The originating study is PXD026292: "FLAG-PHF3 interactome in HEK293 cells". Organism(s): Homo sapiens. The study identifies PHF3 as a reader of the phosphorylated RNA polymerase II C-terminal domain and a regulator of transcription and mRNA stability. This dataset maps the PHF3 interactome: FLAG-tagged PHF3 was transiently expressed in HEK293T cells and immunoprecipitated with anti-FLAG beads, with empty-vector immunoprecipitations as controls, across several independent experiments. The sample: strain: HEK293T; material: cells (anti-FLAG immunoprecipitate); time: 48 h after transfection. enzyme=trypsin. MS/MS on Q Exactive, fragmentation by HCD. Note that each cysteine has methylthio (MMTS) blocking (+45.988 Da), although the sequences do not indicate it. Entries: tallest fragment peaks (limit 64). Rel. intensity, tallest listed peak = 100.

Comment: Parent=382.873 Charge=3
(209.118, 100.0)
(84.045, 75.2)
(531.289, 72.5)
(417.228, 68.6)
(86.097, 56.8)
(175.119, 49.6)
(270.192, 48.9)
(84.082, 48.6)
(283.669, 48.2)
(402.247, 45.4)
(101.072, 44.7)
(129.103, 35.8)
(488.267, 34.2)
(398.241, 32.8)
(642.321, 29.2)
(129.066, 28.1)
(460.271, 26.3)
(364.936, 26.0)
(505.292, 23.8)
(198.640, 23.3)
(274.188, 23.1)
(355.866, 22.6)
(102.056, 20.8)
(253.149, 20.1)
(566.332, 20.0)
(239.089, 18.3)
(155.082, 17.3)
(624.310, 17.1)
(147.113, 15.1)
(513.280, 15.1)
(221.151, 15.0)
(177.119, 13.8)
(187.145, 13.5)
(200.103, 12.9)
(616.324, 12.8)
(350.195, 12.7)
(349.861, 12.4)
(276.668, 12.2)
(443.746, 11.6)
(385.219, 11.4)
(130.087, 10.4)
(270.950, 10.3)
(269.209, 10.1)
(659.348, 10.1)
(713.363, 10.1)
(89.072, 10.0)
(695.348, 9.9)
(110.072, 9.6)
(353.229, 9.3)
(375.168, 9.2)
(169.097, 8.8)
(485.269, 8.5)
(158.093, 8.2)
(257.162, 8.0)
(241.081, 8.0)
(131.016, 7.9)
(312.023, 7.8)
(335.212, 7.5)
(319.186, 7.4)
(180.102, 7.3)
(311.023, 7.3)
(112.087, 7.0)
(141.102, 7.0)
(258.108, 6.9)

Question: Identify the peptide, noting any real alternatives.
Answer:
#1 RLM[Oxidation]AQEQVR | 99%

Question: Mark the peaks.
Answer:
ion	m/z
y1	175.119
y2	274.188
y3	402.247
y4	531.289
y5	659.348
b2	270.192
b3	417.228
b3^2	209.118
b4	488.267
b5	616.324
y1-17	158.093
y2-17	257.162
y3-17	385.219
y4-18	513.280
y5-17	642.321
y6-17	713.363
b3-64	353.229
a4	460.271
internal AQ	200.103
internal QE	258.108
imm(E-18)	84.045
imm(L/I)	86.097
imm(Q)	101.072
imm(E)	102.056
imm(R-17)	112.087

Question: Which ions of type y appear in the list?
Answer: y1, y2, y3, y4 and y5.